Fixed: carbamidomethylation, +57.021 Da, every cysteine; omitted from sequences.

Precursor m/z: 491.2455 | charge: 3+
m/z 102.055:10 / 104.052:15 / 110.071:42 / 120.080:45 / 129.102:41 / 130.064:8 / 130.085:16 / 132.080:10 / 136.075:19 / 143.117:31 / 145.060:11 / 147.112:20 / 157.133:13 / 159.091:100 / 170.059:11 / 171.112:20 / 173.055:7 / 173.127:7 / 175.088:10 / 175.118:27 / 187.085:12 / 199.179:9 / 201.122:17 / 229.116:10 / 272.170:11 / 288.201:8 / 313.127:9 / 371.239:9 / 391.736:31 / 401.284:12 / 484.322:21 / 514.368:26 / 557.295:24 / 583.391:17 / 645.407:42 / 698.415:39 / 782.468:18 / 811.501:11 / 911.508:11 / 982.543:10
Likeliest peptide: DGWMAEHMLILR
Reliability: 99%
Other contenders: none
Molecular formula: C65H102N18O17S2; Monoisotopic mass: 1470.7112 Da
Ions assigned: 102.055 is imm E, 104.052 is imm M, 110.071 is imm H, 145.060 is a2, 159.091 is imm W, 173.055 is b2, 175.118 is y1, 288.201 is y2, 391.736 is y6²⁺, 401.284 is y3, 514.368 is y4, 557.295 is y9²⁺, 645.407 is y5, 782.468 is y6, 911.508 is y7, 982.543 is y8

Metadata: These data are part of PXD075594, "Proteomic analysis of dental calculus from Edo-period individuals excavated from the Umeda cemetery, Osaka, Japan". The sample: organism: Homo sapiens; material: dental calculus (archaeological). Proteins were digested with trypsin. The fragmentation method was HCD, and the measurements were made on Q Exactive Plus.